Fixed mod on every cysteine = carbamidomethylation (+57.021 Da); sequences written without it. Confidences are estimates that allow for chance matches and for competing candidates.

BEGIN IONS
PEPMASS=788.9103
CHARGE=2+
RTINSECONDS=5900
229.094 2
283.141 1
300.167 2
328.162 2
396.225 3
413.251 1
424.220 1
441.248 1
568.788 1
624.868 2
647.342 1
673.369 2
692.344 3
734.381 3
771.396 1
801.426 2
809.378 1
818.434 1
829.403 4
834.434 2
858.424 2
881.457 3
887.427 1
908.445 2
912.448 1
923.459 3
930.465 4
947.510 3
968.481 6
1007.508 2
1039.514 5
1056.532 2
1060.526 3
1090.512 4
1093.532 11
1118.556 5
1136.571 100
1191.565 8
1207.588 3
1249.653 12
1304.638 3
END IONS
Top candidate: GGNVLPASFSTVGSAGR
Chance of being right: 99%
Modified residues: none; Chemical formula: C67H109N21O23; Monoisotopic mass: 1575.8005 Da; Precursor mass error: +3.5 ppm; Intensity explained: 68%
Interpreted peaks: y7 at 647.342, y8 +S at 734.381, y9 +F at 881.457, y10 +S at 968.481, y11 +A at 1039.514, y12 +P at 1136.571, y12++ at 568.788, y13 +L at 1249.653, b3 +GGN at 229.094, b4 +V at 328.162, b5 +L at 441.248, b10 at 930.465, y12-H2O at 1118.556, b5-NH3 at 424.220, b10-H2O at 912.448, a4 at 300.167, a5 at 413.251

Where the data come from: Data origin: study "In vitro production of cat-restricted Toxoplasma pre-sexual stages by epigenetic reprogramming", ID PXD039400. Species listed for the study: Homo sapiens and Toxoplasma gondii RH. Recorded for this sample: strain: RH AP2XII-1 mAID / AP2XI-2 mAID; material: infected human foreskin fibroblast cells; genotype: AP2XII-1 and AP2XI-2 conditional double knockdown (auxin-inducible degron); treatment: indole-3-acetic acid (AP2 depletion); time: 48 h; medium: DMEM with 10% fetal bovine serum. The peptides come from proteins digested with trypsin. Data were collected on Q Exactive HF.